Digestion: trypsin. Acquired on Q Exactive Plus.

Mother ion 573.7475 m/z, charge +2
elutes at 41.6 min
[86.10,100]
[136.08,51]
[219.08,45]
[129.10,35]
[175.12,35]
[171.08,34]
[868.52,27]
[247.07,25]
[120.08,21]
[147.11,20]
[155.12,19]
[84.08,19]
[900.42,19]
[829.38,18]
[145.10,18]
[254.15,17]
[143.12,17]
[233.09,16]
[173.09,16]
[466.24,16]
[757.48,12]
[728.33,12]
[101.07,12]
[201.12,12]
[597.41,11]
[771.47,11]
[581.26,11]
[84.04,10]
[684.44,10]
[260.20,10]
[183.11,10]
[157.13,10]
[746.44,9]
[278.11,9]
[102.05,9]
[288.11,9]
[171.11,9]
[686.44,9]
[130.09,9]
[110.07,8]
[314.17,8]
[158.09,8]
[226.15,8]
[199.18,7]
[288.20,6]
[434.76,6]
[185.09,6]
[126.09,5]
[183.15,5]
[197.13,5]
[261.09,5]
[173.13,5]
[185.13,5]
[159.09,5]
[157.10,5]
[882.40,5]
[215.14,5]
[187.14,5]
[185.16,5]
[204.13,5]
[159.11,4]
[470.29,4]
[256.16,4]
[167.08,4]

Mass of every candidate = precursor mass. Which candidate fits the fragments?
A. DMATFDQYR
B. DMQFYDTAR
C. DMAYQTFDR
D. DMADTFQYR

Answer: A (DMATFDQYR).

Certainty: very high
Identified fragments:
  175.12 y1
  466.24 y3
  581.26 y4
  728.33 y5
  829.38 y6
  900.42 y7
  247.07 b2
  158.09 y1-NH3
  882.40 y7-H2O
  219.08 a2
  84.04 Imm-Q-NH3
  101.07 Imm-Q
  120.08 Imm-F
  136.08 Imm-Y